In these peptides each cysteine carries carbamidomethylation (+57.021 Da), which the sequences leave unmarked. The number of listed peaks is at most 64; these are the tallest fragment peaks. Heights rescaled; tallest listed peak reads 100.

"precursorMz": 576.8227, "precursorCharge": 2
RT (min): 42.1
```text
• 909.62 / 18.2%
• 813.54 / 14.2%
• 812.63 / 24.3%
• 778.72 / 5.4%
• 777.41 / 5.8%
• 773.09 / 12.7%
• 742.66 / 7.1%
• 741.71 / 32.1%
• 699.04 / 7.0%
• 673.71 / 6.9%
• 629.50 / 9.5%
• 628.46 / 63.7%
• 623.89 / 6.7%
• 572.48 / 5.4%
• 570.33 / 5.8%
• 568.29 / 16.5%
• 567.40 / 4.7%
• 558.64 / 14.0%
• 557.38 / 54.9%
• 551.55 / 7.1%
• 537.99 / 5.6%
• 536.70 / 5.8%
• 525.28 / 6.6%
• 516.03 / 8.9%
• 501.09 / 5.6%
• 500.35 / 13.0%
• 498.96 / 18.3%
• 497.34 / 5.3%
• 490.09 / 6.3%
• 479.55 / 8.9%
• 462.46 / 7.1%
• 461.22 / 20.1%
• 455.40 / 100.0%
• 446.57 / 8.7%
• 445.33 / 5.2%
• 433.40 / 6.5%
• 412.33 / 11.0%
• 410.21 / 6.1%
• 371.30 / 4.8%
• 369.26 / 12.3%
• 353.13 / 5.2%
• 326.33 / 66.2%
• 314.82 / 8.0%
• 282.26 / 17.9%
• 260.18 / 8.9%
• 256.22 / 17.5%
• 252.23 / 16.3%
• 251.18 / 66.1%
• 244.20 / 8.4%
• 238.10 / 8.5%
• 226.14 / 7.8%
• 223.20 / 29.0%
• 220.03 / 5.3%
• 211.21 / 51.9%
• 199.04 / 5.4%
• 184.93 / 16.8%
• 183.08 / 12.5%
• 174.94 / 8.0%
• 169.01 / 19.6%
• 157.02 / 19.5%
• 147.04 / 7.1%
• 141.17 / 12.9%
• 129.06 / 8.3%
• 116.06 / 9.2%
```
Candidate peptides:
  GVSPALAGPVER - 99%
Mass error: +0.8 ppm
Share of listed intensity explained: 40%
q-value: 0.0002
Assigned peaks: [(500.35, "y4"), (557.38, "y5 +G"), (628.46, "y6 +A"), (314.82, "y6++"), (741.71, "y7 +L"), (371.30, "y7++"), (812.63, "y8 +A"), (909.62, "y9 +P"), (455.40, "y9++"), (498.96, "y10++ +S"), (244.20, "b3 +GVS"), (412.33, "b5 +PA"), (525.28, "b6 +L"), (226.14, "b3-H2O"), (129.06, "a2"), (629.50, "y6 13C"), (742.66, "y7 13C"), (813.54, "y8 13C")]

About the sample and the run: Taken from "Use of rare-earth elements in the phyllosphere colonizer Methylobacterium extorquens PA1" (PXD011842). Origin (species): Methylorubrum extorquens PA1. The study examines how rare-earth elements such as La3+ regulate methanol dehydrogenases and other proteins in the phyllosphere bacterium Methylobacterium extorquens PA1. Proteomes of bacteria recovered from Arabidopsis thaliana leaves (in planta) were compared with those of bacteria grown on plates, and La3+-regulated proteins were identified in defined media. Sample details: strain: PA1; material: bacterial cells. Digest: trypsin. The measurements used Orbitrap Fusion as the mass spectrometer and HCD for fragmentation. Expect fragment mass errors of up to 0.5 m/z.